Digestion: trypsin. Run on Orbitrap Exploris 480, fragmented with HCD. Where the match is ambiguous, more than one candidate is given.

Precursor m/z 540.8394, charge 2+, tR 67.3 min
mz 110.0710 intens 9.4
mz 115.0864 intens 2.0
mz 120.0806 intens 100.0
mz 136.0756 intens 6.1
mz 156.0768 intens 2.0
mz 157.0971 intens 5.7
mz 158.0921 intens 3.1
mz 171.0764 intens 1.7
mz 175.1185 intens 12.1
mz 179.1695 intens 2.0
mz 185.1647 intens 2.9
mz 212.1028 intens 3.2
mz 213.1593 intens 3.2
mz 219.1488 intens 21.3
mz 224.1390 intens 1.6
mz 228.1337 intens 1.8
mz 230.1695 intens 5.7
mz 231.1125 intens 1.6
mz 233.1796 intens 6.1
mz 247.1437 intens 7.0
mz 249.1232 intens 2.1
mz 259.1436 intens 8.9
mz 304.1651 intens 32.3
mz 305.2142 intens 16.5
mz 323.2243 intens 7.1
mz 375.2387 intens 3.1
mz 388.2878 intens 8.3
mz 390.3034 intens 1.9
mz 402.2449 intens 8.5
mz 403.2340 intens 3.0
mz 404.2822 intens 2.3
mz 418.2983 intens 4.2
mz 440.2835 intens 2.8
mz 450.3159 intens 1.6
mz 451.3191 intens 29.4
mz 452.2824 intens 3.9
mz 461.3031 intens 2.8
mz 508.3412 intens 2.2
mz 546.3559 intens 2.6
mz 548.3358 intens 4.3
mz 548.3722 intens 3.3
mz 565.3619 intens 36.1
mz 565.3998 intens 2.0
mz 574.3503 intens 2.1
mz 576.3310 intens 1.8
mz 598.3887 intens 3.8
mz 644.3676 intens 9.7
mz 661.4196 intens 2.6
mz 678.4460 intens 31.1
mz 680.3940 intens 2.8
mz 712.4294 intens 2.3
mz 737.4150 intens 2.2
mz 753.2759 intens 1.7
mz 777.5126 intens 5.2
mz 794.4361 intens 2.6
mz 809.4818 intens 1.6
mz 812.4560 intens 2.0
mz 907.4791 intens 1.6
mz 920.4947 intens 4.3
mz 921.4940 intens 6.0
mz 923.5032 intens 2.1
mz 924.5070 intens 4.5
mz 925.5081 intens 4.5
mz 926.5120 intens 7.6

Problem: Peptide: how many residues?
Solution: Length: 7 residues.

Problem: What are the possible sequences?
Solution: GVFVLNK(+304.21) [0.95]

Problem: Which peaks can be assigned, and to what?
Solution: {"120.0806": "imm(F)", "157.0971": "b2", "185.1647": "int(VL-CO)", "213.1593": "int(VL)", "219.1488": "int(VF-CO)", "228.1337": "int(LN)", "247.1437": "int(VF)", "304.1651": "b3", "305.2142": "whole tag", "375.2387": "a4", "403.2340": "b4", "451.3191": "y1", "548.3358": "y2-NH3", "565.3619": "y2", "661.4196": "y3-NH3", "678.4460": "y3", "777.5126": "y4"}

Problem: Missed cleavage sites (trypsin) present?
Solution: No, none.

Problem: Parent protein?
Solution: Complement C3 (C3, P01024), residues 601 to 607; it is shared, with other genes numbering 1.

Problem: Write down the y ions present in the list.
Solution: y1, y2, y3 and y4.